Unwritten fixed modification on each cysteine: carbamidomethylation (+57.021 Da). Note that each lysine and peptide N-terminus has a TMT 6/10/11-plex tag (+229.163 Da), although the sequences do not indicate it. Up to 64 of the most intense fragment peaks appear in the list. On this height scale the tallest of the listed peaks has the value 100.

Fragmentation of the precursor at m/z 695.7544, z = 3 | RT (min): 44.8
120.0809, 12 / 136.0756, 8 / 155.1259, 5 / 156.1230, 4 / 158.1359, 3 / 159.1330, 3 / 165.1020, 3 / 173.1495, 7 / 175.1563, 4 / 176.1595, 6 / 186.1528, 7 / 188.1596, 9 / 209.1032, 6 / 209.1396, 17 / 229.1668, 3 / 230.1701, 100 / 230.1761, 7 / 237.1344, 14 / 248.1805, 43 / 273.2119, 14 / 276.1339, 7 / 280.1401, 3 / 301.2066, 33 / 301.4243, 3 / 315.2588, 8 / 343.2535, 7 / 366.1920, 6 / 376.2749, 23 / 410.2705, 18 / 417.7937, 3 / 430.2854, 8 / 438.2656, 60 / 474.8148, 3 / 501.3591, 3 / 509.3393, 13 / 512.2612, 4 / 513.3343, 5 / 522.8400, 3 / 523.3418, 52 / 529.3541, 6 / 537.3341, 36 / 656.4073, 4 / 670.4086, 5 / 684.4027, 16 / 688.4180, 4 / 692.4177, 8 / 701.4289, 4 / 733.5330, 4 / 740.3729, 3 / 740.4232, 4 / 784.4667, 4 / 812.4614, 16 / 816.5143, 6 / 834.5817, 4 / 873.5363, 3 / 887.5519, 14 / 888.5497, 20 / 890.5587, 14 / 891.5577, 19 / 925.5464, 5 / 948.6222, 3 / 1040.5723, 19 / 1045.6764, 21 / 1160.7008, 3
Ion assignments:
376.27 y1 +K
733.53 y2 +K
834.58 y3 +T
417.79 y3 2+
948.62 y4 +N
474.81 y4 2+
1045.68 y5 +P
523.34 y5 2+
1160.70 y6 +D
701.43 y8 2+ +QI
301.21 b1 +A
438.27 b2 +H
537.33 b3 +V
684.40 b4 +F
812.46 b5 +Q
925.55 b6 +I
1040.57 b7 +D
692.42 y8-H2O 2+
273.21 a1
410.27 a2
509.34 a3
656.41 a4
784.47 a5
209.14 int HV-CO
237.13 int HV
276.13 int FQ
512.26 int HVFQ
670.41 int PNTK
120.08 imm F
230.17 intact tag
Putative IDs:
#1 AHVFQIDPNTKK, probability 0.99
PTMs: only the fixed ones
Source protein: Homer protein homolog 1 (Homer1, Q9Z2Y3)
Position in protein: 11-22
Observed mass: 2084.241 Da

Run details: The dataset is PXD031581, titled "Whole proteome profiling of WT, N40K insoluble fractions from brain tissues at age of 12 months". In terms of species, the sample is from Mus musculus. The sample: run type: fraction series; material: hippocampus; time: 12 months of age; extract: RIPA-insoluble fraction (8 M urea, 2% SDS); tmt mix: wild type and N40K transgenic; fraction: 29. The digest was prepared with trypsin. The instrument in this experiment was Q Exactive HF; ions were fragmented by HCD.